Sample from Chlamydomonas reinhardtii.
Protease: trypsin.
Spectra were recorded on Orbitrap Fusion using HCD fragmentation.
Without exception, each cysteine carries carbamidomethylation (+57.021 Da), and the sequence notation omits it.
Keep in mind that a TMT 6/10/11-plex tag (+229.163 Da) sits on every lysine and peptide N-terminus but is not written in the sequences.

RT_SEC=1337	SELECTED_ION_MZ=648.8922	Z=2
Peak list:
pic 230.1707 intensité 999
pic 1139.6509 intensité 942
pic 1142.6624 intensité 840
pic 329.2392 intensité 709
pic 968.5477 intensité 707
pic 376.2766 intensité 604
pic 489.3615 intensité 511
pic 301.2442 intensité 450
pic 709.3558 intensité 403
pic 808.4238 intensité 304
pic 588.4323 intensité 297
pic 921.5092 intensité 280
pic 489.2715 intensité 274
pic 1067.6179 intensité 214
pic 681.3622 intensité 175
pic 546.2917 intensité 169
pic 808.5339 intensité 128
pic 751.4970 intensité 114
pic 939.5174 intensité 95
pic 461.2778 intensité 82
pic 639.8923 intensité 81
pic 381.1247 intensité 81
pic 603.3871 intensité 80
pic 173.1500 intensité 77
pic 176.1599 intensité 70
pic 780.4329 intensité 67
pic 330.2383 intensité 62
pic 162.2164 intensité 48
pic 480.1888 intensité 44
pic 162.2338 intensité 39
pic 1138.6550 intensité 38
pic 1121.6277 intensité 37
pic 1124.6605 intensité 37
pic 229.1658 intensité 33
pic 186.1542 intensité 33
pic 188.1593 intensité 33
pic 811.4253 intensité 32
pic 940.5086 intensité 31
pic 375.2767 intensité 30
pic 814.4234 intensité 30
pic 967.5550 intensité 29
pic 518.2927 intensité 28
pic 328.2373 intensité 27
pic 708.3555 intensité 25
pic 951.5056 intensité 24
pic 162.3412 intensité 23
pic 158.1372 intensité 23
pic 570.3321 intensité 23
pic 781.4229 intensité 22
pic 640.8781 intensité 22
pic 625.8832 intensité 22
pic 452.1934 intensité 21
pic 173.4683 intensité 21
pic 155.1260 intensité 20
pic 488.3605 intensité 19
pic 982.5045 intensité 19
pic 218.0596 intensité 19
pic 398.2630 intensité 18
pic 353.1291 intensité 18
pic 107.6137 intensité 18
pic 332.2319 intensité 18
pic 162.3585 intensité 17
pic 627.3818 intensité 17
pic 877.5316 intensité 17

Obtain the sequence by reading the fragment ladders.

The 2+ precursor ion, m/z 648.8922, has neutral mass 1295.770 Da.

From the C-terminus, the y series, with water plus one proton (19.018) as its origin:
y1 376.2766: +357.2588 = K(+229.16)
y2 489.3615: +113.0849 = L/I
y3 588.4323: +99.0708 = V
y4 751.4970: +163.0647 = Y
y6 968.5477: +217.0507 = a gap that could be C(+57.02) + G
MH+ - last y ion: 328.23 = V with the terminal +229.16

b ions, from the N-terminus, starting at a proton (1.007):
b1 329.2392: +328.2319 = V with the terminal +229.16
b2 489.2715: +160.0323 = C(+57.02)
b3 546.2917: +57.0202 = G
b4 709.3558: +163.0641 = Y
b5 808.4238: +99.0680 = V
b6 921.5092: +113.0854 = L/I
Delta mass, final b ion to full peptide (MH+ minus water): 357.26 = K(+229.16)

Peptide matched to the spectrum: VCGYVLK, computed mass 1295.768 Da. Note that the steps do not separate L from I.

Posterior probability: 99%
Fragment ions:
cleaved tag 230.17
b(1) 329.24
y(6) 968.55
y(1) 376.28
y(2) 489.36
a(1) 301.24
b(4) 709.36
b(5) 808.42
y(3) 588.43
b(6) 921.51
b(2) 489.27
a(4) 681.36
b(3) 546.29
y(4) 751.50
a(2) 461.28
parent-H2O^2 639.89
internal CGY 381.12
a(5) 780.43
internal CGYV 480.19
a(3) 518.29
internal CG 218.06